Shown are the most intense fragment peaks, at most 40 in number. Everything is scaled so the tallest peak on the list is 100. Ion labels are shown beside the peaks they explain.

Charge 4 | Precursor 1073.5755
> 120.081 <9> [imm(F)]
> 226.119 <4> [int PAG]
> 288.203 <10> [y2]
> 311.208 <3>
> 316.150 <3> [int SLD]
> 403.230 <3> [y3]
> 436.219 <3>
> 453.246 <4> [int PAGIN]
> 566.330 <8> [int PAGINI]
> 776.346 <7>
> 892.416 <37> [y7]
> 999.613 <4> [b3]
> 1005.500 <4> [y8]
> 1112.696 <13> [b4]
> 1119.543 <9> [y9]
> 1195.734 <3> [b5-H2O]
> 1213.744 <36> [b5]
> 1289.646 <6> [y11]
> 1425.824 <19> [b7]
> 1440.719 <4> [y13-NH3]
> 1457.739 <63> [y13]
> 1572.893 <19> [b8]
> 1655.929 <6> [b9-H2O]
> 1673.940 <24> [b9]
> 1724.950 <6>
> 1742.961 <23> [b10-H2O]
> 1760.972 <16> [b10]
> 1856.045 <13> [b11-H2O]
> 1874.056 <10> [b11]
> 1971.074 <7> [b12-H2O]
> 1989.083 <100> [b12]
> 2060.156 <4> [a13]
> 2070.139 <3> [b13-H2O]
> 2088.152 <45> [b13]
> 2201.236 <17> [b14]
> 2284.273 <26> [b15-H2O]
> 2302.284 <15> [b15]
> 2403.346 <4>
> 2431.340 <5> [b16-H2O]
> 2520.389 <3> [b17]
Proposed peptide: (tmtpro)-DK(tmtpro)FLTPDFTSLDVLTFAGSGIPAGINIPNYDDLR (0.98)
PTMs: a TMTpro tag on the N-terminus and a TMTpro tag on K2
Formula: C184[13C]14H306N42[15N]4O59
Theoretical neutral mass: 4290.2709 Da
Mass error: +0.5 ppm
Intensity explained: 96%
Cleavages seen: 20 of 33
Order not fixed by the main ion series: D1-F3, P6-D7, F16-A17, G18-I21, P22-A23, G24-I25, P28-D31, L33-R34

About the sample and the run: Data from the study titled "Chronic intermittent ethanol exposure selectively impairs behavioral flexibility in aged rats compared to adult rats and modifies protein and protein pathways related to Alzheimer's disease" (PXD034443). Sampled organism(s): Rattus norvegicus. Experimental condition: material: hippocampus; time: young adult (8 weeks old at start); tmt mix: ethanol gavage and water gavage rats; fraction: 12. The sample was digested using trypsin. Tandem mass spectra were obtained on Q Exactive HF.